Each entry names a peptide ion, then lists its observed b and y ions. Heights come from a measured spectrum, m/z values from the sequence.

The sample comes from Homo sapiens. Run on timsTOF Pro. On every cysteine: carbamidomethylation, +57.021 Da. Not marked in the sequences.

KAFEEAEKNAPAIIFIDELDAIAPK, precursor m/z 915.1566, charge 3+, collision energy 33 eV
mz:315.203 int:999 <y3>
mz:428.287 int:626 <y4>
mz:499.324 int:505 <y5>
mz:559.777 int:439 <b10(2+)>
mz:614.351 int:637 <y6>
mz:643.822 int:384 <b12(2+)>
mz:700.364 int:571 <b13(2+)>
mz:727.435 int:296 <y7>
mz:756.906 int:626 <b14(2+)>
mz:805.373 int:220 <b7>
mz:830.441 int:351 <b15(2+)>
mz:856.477 int:505 <y8>
mz:886.983 int:626 <b16(2+)>
mz:970.049 int:746 <y18(2+)>
mz:971.504 int:230 <y9>
mz:1009.017 int:296 <b18(2+)>
mz:1034.570 int:110 <y19(2+)>
mz:1065.560 int:483 <b19(2+)>
mz:1084.589 int:505 <y10>
mz:1118.548 int:121 <b10>
mz:1158.592 int:230 <b21(2+)>
mz:1215.134 int:483 <b22(2+)>
mz:1215.600 int:889 <b11>
mz:1231.657 int:538 <y11>
mz:1250.652 int:307 <b23(2+)>
mz:1308.184 int:714 <y24(2+)>
mz:1399.722 int:99 <b13>

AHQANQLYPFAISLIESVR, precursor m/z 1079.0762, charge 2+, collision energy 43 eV
mz:361.219 int:504 <y3>
mz:408.199 int:464 <b4>
mz:522.242 int:212 <b5>
mz:603.346 int:202 <y5>
mz:650.300 int:222 <b6>
mz:763.385 int:999 <b7>
mz:926.448 int:293 <b8>
mz:1231.704 int:394 <y11>
mz:1241.606 int:313 <b11>

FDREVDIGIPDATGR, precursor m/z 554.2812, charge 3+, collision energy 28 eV
mz:175.119 int:542 <y1>
mz:308.656 int:876 <y6(2+)>
mz:404.225 int:247 <y4>
mz:438.217 int:999 <b7(2+)>
mz:519.252 int:592 <y5>
mz:616.305 int:974 <y6>
mz:762.342 int:284 <b6>
mz:932.447 int:481 <b8>
mz:1045.531 int:222 <b9>